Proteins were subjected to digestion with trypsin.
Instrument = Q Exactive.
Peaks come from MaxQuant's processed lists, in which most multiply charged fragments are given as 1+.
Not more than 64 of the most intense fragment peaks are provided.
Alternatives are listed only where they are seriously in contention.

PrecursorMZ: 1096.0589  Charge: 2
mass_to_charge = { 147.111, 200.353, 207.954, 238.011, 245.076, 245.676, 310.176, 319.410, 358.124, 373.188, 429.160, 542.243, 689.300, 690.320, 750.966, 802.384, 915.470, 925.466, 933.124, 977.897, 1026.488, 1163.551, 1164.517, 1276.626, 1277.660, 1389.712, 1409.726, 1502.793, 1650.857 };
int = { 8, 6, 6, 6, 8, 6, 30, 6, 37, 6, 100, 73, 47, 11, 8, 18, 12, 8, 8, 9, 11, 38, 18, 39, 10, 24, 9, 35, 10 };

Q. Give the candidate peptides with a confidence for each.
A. (ac)-ADEALFLLLHNEMVSGVYK
Reliability: near certain

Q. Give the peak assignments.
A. y1 (147.111) | y2 (310.176) | y9 (1026.488) | y10 (1163.551) | y11 (1276.626) | y12 (1389.712) | y13 (1502.793) | b3 (358.124) | b4 (429.160) | b5 (542.243) | b6 (689.300) | b7 (802.384) | b8 (915.470) | internal-DE (245.076)

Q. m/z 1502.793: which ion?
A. The ion y13 accounts for m/z 1502.793: the last 13 residues (LLLHNEMVSGVYK), charge 1+.